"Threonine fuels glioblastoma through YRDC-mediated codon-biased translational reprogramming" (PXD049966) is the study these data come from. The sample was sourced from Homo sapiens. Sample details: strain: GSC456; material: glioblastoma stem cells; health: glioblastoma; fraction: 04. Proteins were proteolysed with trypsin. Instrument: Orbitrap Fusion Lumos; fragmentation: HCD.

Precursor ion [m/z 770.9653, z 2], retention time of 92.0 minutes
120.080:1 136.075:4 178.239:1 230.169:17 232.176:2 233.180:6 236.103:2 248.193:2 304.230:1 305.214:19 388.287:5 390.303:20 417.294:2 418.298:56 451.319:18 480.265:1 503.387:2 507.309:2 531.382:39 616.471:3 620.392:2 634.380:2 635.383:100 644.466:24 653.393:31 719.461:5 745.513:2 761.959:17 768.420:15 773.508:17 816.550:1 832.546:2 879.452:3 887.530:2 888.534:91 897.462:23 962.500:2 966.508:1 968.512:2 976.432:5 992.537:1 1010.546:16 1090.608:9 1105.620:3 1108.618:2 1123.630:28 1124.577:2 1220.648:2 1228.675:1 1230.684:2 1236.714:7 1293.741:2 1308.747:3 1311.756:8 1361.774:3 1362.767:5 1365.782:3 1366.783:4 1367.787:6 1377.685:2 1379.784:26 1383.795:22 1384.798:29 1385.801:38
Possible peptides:
1) (+304.21)-ILIEDW(+15.99)K(+304.21) - 90%
Modified residues: a TMTpro tag on the N-terminus, oxidation on W6 and a TMTpro tag on K7
Cleavages seen: 6 of 6
From protein: Glucosidase 2 subunit beta (PRKCSH, P14314)
Location: 143-149
Neutral mass: 1539.916 Da
Order not shown by the fragments: none
Assignments:
120.080 1 ?
136.075 4 ?
178.239 1 ?
230.169 17 ?
232.176 2 ?
233.180 6 ?
236.103 2 ?
248.193 2 ?
304.230 1 ?
305.214 19 intact tag
388.287 5 ?
390.303 20 a1
417.294 2 ?
418.298 56 b1
451.319 18 y1
480.265 1 ?
503.387 2 a2
507.309 2 ?
531.382 39 b2
616.471 3 a3
620.392 2 ?
634.380 2 ?
635.383 100 y2-H2O
644.466 24 b3
653.393 31 y2
719.461 5 ?
745.513 2 a4
761.959 17 parent-H2O++
768.420 15 y3
773.508 17 b4
816.550 1 ?
832.546 2 ?
879.452 3 y4-H2O
887.530 2 ?
888.534 91 b5
897.462 23 y4
962.500 2 ?
966.508 1 ?
968.512 2 ?
976.432 5 ?
992.537 1 y5-H2O
1010.546 16 y5
1090.608 9 b6
1105.620 3 y6-H2O
1108.618 2 ?
1123.630 28 y6
1124.577 2 ?
1220.648 2 ?
1228.675 1 ?
1230.684 2 ?
1236.714 7 ?
1293.741 2 ?
1308.747 3 ?
1311.756 8 ?
1361.774 3 ?
1362.767 5 ?
1365.782 3 ?
1366.783 4 ?
1367.787 6 ?
1377.685 2 ?
1379.784 26 ?
1383.795 22 ?
1384.798 29 ?
1385.801 38 ?